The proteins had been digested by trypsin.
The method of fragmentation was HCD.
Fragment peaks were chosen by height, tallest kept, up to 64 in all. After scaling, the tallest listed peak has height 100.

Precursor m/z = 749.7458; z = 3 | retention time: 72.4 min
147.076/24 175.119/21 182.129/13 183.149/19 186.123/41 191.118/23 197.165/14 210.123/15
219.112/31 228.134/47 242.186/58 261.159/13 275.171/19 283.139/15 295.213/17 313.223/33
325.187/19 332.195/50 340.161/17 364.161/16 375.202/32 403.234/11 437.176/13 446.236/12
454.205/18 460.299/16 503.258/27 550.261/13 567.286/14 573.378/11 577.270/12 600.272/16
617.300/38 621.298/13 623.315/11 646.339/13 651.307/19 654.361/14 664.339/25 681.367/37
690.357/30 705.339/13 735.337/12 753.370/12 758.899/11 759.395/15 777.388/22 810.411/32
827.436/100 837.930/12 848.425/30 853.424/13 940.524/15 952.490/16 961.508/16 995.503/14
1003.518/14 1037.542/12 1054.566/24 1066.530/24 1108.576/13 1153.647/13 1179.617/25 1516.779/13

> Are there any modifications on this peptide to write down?
No, nothing to report.

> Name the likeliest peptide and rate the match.
LKAFLASPEHVNLPINGNGKQ, probability 99%

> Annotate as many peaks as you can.
147.076 = y1, 275.171 = y2, 332.195 = y3, 446.236 = y4, 503.258 = y5, 617.300 = y6, 827.436 = y8, 940.524 = y9, 1054.566 = y10, 1153.647 = y11, 1516.779 = y14, 758.899 = y14++, 837.930 = y16++, 1003.518 = y19++, 242.186 = b2, 313.223 = b3, 460.299 = b4, 573.378 = b5, 654.361 = b12++, 600.272 = y6-NH3, 810.411 = y8-NH3, 1037.542 = y10-NH3, 295.213 = b3-H2O, 186.123 = int(GK), 191.118 = int(AF-CO), 219.112 = int(AF), 228.134 = int(NL), 261.159 = int(FL), 325.187 = int(NLP), 364.161 = int(PEH), 403.234 = int(AFLA), 577.270 = int(PEHVN), 690.357 = int(PEHVNL), 759.395 = y14++ M+1